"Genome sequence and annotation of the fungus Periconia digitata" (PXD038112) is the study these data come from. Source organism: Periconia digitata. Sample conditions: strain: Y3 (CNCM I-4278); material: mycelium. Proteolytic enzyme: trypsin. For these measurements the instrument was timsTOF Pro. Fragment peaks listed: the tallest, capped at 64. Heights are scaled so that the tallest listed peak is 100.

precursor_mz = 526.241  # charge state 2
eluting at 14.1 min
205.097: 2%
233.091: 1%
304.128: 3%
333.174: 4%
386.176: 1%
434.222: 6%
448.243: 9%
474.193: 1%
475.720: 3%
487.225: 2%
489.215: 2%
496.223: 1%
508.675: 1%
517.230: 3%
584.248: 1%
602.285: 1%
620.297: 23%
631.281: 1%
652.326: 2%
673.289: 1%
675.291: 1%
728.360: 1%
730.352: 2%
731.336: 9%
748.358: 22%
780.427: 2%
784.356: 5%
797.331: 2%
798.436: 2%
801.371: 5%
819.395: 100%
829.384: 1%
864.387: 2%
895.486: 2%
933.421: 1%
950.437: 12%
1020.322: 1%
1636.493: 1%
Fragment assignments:
333.174	y3 +ADK
434.222	y4 +T
620.297	y5 +W
748.358	y6 +Q
819.395	y7 +A
950.437	y8 +M
475.720	y8++
233.091	b2 +TM
304.128	b3 +A
602.285	y5-H2O
730.352	y6-H2O
731.336	y6-NH3
801.371	y7-H2O
205.097	a2
474.193	internal WTAD
487.225	internal AQWT
Best match: TMAQWTADK
How sure: very high
Mods: none | Molecular formula: C45H70N12O15S | Backbone bonds with an ion: 6 of 8 | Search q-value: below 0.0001 | Measured neutral mass: 1050.467 Da | Residues whose order the peaks leave open: A7-K9